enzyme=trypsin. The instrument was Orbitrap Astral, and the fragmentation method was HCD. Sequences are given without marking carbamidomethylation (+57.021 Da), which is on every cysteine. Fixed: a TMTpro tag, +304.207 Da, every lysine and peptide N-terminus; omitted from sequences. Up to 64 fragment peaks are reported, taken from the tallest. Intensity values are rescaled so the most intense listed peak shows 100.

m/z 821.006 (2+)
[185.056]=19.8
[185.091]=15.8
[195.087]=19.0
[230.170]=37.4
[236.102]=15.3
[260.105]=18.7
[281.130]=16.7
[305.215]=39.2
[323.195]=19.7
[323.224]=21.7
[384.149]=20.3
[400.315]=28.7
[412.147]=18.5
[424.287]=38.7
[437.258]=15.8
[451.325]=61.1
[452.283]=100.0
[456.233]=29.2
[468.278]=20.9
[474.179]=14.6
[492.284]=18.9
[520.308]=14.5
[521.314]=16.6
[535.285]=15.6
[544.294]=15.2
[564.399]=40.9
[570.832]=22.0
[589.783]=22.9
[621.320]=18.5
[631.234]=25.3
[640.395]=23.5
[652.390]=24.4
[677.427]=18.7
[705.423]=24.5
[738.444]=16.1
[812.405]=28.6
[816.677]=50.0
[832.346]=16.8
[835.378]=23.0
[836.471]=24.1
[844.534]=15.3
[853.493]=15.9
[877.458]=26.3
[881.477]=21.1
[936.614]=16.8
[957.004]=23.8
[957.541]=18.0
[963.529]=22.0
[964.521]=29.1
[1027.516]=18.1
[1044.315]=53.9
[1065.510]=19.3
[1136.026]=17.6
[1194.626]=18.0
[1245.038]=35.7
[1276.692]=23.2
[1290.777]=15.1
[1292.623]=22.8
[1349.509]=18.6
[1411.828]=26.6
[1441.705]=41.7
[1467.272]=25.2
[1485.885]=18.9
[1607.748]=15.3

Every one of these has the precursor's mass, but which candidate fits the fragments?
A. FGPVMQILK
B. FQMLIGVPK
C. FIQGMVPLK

Best fit: A

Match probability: 99%
Peak annotations:
452.283 → b_1
451.325 → y_1
564.399 → y_2
305.215 → cleaved tag
424.287 → a_1
964.521 → b_6
705.423 → b_4
836.471 → b_5
677.427 → a_4